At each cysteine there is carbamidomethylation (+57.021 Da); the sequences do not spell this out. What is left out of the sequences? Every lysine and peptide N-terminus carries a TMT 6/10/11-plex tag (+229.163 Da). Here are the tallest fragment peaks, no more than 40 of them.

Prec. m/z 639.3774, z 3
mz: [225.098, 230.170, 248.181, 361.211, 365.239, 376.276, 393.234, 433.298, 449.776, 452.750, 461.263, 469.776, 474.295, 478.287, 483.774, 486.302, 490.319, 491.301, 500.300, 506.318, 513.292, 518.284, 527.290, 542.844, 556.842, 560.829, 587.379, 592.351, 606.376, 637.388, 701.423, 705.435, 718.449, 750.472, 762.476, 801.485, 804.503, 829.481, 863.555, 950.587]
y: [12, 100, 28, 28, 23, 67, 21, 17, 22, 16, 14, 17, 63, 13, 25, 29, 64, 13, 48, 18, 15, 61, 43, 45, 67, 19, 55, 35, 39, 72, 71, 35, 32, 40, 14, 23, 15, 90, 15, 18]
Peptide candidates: {"MLLNQHSLLFGGK": "almost certain"}
Chemical formula: C82[13C]8H148N20[15N]2O21S
Share of listed intensity explained: 60%
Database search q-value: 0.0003
Species: Rattus norvegicus
Observed mass: 1915.110 Da
Order not fixed by the main ion series: none
Explained peaks:
376.276 → y1+
433.298 → y2+
490.319 → y3+
637.388 → y4+
750.472 → y5+
863.555 → y6+
950.587 → y7+
361.211 → b1+
474.295 → b2+
587.379 → b3+
701.423 → b4+
829.481 → b5+
483.774 → b6++
527.290 → b7++
518.284 → b7-H2O++
801.485 → a5+
225.098 → int HS
230.170 → intact tag

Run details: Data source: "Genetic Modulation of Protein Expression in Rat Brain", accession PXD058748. This sample is of Rattus norvegicus origin. Recorded for this sample: material: whole brain. Protease: trypsin. For these measurements the instrument was Orbitrap Fusion and fragmentation was done by HCD.